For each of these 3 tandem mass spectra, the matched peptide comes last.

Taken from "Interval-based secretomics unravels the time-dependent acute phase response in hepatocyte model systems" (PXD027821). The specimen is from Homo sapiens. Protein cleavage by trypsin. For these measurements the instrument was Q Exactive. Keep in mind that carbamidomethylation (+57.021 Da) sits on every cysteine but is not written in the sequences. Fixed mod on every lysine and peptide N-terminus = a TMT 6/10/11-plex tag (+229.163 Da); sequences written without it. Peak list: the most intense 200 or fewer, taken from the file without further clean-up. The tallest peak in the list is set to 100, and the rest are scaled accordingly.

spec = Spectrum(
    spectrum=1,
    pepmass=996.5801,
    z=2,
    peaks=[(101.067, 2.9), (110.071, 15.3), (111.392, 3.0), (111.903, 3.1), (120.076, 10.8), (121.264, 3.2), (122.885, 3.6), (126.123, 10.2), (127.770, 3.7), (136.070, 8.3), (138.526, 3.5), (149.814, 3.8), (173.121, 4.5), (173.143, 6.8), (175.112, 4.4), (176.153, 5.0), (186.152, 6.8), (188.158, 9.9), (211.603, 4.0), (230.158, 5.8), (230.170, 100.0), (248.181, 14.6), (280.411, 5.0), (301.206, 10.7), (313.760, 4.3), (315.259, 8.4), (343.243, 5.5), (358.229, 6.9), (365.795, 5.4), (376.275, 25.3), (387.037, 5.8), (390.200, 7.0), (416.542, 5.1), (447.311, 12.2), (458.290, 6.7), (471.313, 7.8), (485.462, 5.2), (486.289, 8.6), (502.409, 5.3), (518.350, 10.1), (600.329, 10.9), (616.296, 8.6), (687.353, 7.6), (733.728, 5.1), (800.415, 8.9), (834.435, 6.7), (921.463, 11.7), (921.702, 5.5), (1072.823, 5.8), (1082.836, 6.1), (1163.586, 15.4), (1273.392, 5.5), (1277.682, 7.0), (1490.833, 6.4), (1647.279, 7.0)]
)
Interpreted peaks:
  376.28 y1 +K
  447.31 y2 +A
  518.35 y3 +A
  301.21 b1 +A
  358.23 b2 +G
  486.29 b3 +Q
  600.33 b4 +N
  687.35 b5 +S
  834.44 b6 +F
  921.46 b7 +S
  1163.59 b9 +LE
  458.29 a3
  230.17 intact tag
  126.12 reporter
Match: AGQNSFSLELVVAAK (99%)
Modifications: only the fixed ones | Error: -0.0 ppm | Explained intensity: 49% | Backbone bonds with an ion: 11 of 14

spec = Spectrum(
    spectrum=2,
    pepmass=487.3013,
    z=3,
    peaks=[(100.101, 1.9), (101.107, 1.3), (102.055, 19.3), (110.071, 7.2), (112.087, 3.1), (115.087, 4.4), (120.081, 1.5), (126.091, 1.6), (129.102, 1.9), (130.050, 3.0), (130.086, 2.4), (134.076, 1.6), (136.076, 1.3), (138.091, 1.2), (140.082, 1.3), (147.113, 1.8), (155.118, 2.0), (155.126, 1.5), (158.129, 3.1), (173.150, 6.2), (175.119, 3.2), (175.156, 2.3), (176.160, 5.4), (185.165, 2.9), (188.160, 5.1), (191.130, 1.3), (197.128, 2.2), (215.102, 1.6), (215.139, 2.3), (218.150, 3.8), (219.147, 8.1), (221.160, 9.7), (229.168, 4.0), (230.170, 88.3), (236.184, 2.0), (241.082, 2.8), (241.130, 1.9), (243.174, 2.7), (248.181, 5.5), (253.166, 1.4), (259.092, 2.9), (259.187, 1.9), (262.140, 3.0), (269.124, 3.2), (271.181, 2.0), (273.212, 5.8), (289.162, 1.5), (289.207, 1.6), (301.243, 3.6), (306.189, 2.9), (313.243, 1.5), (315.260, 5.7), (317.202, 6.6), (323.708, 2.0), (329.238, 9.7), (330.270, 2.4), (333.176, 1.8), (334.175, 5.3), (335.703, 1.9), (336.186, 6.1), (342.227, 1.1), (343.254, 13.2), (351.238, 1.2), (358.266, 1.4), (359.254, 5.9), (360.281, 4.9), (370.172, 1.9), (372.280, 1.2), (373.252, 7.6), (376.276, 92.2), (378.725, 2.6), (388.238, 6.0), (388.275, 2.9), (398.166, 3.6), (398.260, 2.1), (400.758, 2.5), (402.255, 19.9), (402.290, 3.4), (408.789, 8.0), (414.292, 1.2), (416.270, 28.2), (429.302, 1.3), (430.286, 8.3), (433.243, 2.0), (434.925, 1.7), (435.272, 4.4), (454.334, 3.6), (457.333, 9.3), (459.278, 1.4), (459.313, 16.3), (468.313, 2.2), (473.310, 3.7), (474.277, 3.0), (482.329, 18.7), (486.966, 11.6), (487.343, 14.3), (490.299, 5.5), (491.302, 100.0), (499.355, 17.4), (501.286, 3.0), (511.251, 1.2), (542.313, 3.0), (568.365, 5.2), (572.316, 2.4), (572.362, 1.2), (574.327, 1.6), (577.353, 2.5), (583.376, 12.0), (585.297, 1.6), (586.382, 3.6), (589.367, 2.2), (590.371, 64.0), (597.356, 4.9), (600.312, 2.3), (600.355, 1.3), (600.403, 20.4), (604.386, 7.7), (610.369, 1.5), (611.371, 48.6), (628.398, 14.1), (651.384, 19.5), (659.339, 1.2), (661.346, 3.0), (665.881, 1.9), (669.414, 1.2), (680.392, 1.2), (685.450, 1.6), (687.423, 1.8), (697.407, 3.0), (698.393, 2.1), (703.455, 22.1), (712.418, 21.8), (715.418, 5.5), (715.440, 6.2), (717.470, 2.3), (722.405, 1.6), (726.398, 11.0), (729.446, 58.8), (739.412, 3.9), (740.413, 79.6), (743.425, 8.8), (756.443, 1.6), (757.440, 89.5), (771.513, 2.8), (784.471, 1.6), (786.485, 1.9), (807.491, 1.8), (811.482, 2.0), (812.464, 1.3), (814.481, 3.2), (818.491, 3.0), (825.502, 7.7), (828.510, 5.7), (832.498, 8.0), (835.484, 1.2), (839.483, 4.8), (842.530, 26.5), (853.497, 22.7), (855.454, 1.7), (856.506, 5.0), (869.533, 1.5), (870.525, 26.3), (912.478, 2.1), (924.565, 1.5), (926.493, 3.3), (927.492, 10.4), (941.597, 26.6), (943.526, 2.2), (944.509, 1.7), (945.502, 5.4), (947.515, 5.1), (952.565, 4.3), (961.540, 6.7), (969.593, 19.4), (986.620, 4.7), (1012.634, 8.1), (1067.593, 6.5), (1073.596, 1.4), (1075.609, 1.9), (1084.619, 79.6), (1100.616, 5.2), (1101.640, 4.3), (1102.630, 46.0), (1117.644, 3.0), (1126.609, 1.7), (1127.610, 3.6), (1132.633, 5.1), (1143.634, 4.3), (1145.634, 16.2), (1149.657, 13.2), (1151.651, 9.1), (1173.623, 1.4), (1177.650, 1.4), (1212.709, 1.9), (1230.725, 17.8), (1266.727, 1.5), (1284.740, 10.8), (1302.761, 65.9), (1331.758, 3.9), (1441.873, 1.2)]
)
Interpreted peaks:
  376.28 y1 +K
  491.30 y2 +D
  590.37 y3 +V
  703.46 y4 +I
  832.50 y5 +E
  961.54 y6 +E
  1117.64 y7 +R
  343.25 b1 +L
  499.36 b2 +R
  628.40 b3 +E
  757.44 b4 +E
  870.53 b5 +I
  969.59 b6 +V
  1084.62 b7 +D
  358.27 y1-18
  474.28 y2-17
  572.36 y3-18
  685.45 y4-18
  814.48 y5-18
  943.53 y6-18
  944.51 y6-17
  1100.62 y7-17
  482.33 b2-17
  611.37 b3-17
  306.19 b3-17^2
  740.41 b4-17
  853.50 b5-17
  952.57 b6-17
  1067.59 b7-17
  315.26 a1
  600.40 a3
  729.45 a4
  842.53 a5
  941.60 a6
  215.10 internal VD
  241.08 internal EE-18
  259.09 internal EE
  102.06 imm E
  112.09 imm R-17
  230.17 intact tag
Match: LREEIVDK (99%)
Modifications: only the fixed ones | Error: +0.6 ppm | Explained intensity: 56% | Backbone bonds with an ion: 7 of 7

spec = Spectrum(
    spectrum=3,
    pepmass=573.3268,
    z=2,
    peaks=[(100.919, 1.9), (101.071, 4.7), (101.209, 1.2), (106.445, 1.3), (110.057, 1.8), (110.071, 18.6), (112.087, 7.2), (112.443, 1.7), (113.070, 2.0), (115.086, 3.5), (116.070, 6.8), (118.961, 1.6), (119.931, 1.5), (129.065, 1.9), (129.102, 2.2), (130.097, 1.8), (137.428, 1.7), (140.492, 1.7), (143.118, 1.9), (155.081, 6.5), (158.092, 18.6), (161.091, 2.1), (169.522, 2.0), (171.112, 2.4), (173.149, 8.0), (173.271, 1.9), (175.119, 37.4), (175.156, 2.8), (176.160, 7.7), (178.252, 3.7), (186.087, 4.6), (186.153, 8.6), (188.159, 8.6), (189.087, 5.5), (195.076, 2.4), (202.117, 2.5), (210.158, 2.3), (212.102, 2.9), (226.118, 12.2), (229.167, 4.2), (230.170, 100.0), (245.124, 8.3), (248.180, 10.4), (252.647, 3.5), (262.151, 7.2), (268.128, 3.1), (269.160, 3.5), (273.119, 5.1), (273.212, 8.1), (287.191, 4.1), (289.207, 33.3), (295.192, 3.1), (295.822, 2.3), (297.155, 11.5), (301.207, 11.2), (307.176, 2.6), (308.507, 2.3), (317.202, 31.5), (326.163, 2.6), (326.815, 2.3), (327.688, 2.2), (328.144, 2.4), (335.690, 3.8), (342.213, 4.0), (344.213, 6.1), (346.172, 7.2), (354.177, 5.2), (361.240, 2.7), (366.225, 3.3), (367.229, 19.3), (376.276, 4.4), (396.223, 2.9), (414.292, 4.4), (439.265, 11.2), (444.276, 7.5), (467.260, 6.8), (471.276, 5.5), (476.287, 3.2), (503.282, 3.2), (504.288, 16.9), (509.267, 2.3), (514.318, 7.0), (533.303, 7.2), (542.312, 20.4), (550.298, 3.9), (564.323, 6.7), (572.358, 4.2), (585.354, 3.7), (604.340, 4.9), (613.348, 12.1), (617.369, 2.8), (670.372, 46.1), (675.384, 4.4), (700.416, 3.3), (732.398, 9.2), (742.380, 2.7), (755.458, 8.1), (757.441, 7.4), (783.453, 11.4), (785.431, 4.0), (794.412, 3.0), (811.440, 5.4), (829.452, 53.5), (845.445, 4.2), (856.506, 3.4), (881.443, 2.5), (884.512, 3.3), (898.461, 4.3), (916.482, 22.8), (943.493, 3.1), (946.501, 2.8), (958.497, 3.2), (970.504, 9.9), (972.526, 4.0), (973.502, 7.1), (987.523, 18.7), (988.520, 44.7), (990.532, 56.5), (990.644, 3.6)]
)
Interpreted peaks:
  175.12 y1 +R
  262.15 y2 +S
  476.29 y4 +LT
  533.30 y5 +G
  604.34 y6 +A
  675.38 y7 +A
  732.40 y8 +G
  829.45 y9 +P
  317.20 b1 +S
  471.28 b3 +PG
  542.31 b4 +A
  613.35 b5 +A
  670.37 b6 +G
  783.45 b7 +L
  158.09 y1-17
  245.12 y2-17
  346.17 y3-17
  811.44 y9-18
  289.21 a1
  514.32 a4
  585.35 a5
  755.46 a7
  564.32 parent-18^2
  226.12 internal PGA
  297.16 internal PGAA
  354.18 internal PGAAG
  467.26 internal PGAAGL
  112.09 imm R-17
  230.17 intact tag
Match: SPGAAGLTSR (99%)
Modifications: only the fixed ones | Error: -1.1 ppm | Explained intensity: 49% | Backbone bonds with an ion: 9 of 9